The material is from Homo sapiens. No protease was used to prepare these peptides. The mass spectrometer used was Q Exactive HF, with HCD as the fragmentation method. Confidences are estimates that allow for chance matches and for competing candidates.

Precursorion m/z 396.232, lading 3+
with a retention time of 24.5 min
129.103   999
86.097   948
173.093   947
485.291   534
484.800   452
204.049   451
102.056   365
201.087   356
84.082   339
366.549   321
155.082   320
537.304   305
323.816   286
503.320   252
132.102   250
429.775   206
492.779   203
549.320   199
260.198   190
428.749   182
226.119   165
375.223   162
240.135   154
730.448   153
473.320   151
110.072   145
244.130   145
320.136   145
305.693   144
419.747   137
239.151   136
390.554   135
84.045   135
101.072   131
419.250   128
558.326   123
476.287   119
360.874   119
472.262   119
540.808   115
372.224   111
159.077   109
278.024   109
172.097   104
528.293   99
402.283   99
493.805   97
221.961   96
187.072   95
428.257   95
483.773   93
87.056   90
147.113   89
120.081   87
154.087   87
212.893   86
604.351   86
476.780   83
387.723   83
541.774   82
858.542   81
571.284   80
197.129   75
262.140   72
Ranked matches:
#1 AEQKNIKDKL (almost certain, 99%)
Mods: none
Explained intensity: 50%
Backbone bonds with an ion: 9 of 9
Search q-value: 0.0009
Protein match: PHD finger protein 14 (PHF14, O94880)
Protein positions: 638-647
Residues whose order the peaks leave open: none
Annotation: 84.045 [imm. E-H2O], 84.082 [imm. K-NH3], 86.097 [imm. L/I], 87.056 [imm. N], 101.072 [imm. Q], 102.056 [imm. E], 132.102 [y1], 173.093 [a2], 201.087 [b2], 244.130 [internal-KD], 260.198 [y2], 372.224 [internal-KDK], 375.223 [y3], 390.554 [p-NH3 3+], 429.775 [y7 2+], 484.800 [y8-H2O 2+], 485.291 [y8-NH3 2+], 493.805 [y8 2+], 503.320 [y4], 528.293 [b9 2+], 549.320 [y9-H2O 2+], 558.326 [y9 2+], 571.284 [b5], 730.448 [y6], 858.542 [y7]